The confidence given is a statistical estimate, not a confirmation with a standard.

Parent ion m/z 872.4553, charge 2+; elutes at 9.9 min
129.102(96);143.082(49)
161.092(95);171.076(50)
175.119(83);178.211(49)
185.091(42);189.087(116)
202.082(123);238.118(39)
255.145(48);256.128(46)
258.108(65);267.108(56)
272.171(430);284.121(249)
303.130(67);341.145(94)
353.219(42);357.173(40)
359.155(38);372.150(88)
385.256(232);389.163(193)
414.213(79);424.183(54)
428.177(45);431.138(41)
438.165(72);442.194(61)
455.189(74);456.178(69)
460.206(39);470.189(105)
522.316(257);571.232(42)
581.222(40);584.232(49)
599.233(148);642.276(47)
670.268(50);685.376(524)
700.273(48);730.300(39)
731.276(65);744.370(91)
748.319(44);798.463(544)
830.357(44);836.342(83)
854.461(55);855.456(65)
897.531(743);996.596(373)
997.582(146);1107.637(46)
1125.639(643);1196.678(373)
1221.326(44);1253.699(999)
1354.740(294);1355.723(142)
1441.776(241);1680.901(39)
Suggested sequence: TSNSTGAEVVLYHLPR
Confidence: near certain
Modified residues: none
Elemental formula: C76H122N22O25
Theoretical neutral mass: 1742.8951 Da
Precursor error: +0.5 ppm
Matched intensity: 71%
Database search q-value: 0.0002
Measured neutral mass: 1742.896 Da
Peaks accounted for:
* 175.119 = y1
* 272.171 = y2
* 385.256 = y3
* 522.316 = y4
* 685.376 = y5
* 798.463 = y6
* 897.531 = y7
* 996.596 = y8
* 1125.639 = y9
* 1196.678 = y10
* 1253.699 = y11
* 1354.740 = y12
* 1441.776 = y13
* 189.087 = b2
* 303.130 = b3
* 255.145 = y2-17
* 1107.637 = y9-18
* 171.076 = b2-18
* 372.150 = b4-18
* 730.300 = b8-18
* 731.276 = b8-17
* 830.357 = b9-17
* 161.092 = a2
* 202.082 = internal SN
* 258.108 = internal GAE
* 359.155 = internal TGAE
* 414.213 = internal LYH

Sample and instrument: Recorded for this sample: material: cells. Protein cleavage by trypsin. The measurements were made on Orbitrap Fusion Lumos.